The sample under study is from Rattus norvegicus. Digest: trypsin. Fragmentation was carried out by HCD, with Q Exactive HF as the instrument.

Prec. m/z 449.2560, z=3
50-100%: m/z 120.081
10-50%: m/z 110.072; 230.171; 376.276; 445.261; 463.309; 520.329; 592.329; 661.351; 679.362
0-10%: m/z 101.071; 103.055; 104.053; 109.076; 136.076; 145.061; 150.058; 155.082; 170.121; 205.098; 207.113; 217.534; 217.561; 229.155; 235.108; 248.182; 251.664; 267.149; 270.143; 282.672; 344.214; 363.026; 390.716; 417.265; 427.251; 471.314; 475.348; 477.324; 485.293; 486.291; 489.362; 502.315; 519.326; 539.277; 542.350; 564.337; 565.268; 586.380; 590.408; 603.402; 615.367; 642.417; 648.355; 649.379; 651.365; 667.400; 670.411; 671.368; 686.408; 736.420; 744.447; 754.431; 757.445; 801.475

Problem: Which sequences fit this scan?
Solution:
1) [TMT6plex]-NTFSFGSK[TMT6plex] | 99%

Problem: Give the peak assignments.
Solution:
ion	m/z
imm F	120.081
internal-GS	145.061
internal-FG	205.098
internal-FS-CO	207.113
intact tag	230.171
internal-FS	235.108
y3-H2O²⁺	251.664
b1	344.214
y1	376.276
a2	417.265
b2-H2O	427.251
b2	445.261
y2	463.309
y3-H2O	502.315
y3	520.329
a3	564.337
b3	592.329
a4	651.365
b4-H2O	661.351
y4	667.400
b4	679.362
y5-H2O	736.420
y5	754.431

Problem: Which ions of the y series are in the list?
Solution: y1, y2, y3, y4 and y5.

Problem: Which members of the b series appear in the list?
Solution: b1, b2, b3 and b4.

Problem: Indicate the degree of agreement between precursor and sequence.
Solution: Calculated m/z 449.2554 implies an error of +1.4 ppm.

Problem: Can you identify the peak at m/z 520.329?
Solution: The signal at m/z 520.329 is annotated y3: the last 3 residues (GSK), charge 1+.